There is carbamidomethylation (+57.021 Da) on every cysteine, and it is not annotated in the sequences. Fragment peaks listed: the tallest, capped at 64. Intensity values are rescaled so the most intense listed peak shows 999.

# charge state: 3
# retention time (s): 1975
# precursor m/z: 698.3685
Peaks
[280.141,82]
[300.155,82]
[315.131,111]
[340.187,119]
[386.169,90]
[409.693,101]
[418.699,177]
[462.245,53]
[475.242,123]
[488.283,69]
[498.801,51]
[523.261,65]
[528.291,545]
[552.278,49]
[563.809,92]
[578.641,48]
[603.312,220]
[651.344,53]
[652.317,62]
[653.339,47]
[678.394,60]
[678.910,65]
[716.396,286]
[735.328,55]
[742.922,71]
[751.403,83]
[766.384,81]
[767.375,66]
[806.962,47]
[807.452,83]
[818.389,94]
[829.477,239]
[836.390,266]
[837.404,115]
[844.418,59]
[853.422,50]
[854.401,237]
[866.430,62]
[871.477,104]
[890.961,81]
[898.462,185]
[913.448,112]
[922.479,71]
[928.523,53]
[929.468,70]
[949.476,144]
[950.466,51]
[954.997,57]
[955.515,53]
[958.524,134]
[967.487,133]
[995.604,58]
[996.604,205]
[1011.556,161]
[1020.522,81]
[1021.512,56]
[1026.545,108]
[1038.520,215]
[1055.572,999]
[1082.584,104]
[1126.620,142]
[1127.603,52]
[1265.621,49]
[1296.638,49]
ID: TAHNVETTLAPELLDELAR
Assignment confidence: confident
Monoisotopic mass: 2092.0800 Da | Error: +1.7 ppm | Intensity explained: 56% | Bond coverage: 9 of 18 | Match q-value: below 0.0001 | Protein: ATP-dependent chaperone protein ClpB (clpB, Q1D2Z9) | Order not fixed by the main ion series: T1-V5, E6-T8, E16-R19
Annotated peaks: y4 = 488.28, y5 = 603.31, y6 = 716.40, y7 = 829.48, y8 = 958.52, y9 = 1055.57, y9^2+ = 528.29, y10 = 1126.62, y10^2+ = 563.81, b5 = 523.26, b8 = 854.40, b9 = 967.49, b10 = 1038.52, b8-18 = 836.39, b8-18^2+ = 418.70, b9-18 = 949.48, b9-17 = 950.47, b9-18^2+ = 475.24, b10-18 = 1020.52, b10-17 = 1021.51, int. PEL = 340.19
Likely also present: AGDAALFDTFLQK, charge 2, m/z 698.86; its peaks: b4 = 315.13, b5 = 386.17, y6 = 751.40, y7 = 898.46, y8 = 1011.56, y9 = 1082.58

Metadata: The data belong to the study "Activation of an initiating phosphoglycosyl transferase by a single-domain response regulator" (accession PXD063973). Sample from Myxococcus xanthus DK 1622. Sample details: strain: DK1622 background; material: cells. Peptides were generated by digestion with trypsin. Instrument: Orbitrap Exploris 480 (fragmentation by HCD).